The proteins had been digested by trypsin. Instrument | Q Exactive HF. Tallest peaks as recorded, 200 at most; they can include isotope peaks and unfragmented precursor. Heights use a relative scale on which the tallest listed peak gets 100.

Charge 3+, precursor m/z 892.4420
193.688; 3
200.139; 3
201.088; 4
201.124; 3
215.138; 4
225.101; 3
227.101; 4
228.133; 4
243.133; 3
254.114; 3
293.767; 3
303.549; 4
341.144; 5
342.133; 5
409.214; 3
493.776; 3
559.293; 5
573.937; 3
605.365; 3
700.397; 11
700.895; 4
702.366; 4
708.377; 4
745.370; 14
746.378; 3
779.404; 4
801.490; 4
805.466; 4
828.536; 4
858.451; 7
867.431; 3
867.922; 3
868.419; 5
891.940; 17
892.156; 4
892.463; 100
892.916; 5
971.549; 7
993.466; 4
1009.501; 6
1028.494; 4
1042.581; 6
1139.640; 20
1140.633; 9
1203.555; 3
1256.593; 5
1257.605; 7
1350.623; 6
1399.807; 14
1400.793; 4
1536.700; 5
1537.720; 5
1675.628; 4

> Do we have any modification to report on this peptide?
No modification to report.

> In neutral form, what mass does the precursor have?
By the relation M = (m/z − 1.00728) × 3, M is 2674.304 Da.

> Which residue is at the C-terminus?
That is arginine (R).

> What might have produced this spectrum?
LTEHQVAETPEDWPALIWQQQR
Assignment confidence: firm

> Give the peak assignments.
[(215.138, "b2"), (342.133, "internal PED"), (559.293, "y4"), (708.377, "b6"), (745.370, "y5"), (746.378, "y5 isotope"), (779.404, "b7"), (858.451, "y6"), (971.549, "y7"), (1009.501, "b9"), (1042.581, "y8"), (1139.640, "y9"), (1350.623, "b12"), (1536.700, "b13")]

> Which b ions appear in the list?
b2, b6, b7, b9, b12 and b13.

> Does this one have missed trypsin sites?
None were missed.